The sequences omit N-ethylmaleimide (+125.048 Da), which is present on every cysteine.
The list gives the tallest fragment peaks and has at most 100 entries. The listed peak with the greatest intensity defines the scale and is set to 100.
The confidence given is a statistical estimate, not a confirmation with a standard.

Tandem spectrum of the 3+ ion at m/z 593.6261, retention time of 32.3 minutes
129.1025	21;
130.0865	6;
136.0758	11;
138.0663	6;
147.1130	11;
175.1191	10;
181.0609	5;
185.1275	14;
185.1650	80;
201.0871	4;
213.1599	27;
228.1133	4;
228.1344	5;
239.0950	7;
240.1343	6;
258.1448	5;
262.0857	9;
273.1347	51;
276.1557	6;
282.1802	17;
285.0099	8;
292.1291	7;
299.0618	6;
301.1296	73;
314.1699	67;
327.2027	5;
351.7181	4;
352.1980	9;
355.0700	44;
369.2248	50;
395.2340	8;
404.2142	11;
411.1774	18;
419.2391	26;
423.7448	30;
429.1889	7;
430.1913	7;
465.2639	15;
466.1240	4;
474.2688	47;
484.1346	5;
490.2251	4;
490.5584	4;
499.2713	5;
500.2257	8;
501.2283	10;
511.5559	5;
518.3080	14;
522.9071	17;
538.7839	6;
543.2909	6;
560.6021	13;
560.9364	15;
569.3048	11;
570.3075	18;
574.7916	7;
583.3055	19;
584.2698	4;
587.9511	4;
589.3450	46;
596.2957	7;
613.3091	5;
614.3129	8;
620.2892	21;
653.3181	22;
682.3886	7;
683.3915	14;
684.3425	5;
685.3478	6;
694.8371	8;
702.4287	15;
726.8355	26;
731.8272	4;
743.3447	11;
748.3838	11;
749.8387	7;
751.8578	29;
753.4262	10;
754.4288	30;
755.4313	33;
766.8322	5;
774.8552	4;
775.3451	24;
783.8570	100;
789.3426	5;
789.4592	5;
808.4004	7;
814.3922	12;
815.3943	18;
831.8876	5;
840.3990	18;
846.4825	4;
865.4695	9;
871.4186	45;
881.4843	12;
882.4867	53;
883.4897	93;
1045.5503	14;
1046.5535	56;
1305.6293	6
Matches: {"VLNM(+15.99)NDNTLKSEGAEK": "99%"}
Modifications: oxidation on M4 | Formula: C72H123N21O29S | Calculated mass: 1777.8516 Da | Precursor mass error: +2.7 ppm | Explained intensity: 29%
Ion assignments:
y1-H2O 129.1025
y1-NH3 130.0865
y1 147.1130
a2 185.1650
b2 213.1599
y2-H2O 258.1448
y2 276.1557
b3 327.2027
y4 404.2142
y14^3 522.9071
y10^2 538.7839
y15^3 560.6021
y15^3 isotope 560.9364
precursor-NH3^3 587.9511
y11^2 596.2957
y6 620.2892
y12^2 653.3181
y13-CH4SO^2 694.8371
y13^2 726.8355
y7 748.3838
y14-CH4SO^2 751.8578
y14-H2O^2 774.8552
y14-NH3^2 775.3451
y14^2 783.8570
y15-CH4SO^2 808.4004
y15-NH3^2 831.8876
y15^2 840.3990
y12 1305.6293

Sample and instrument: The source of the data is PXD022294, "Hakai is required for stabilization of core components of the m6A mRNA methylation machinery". Species of origin: Drosophila melanogaster. Sample conditions: strain: S2R+; material: cells; silac mix: Hakai knockdown (heavy) vs lacZ control knockdown (light), forward. Peptides were produced with trypsin as the protease. Spectra were recorded on Q Exactive Plus using HCD fragmentation.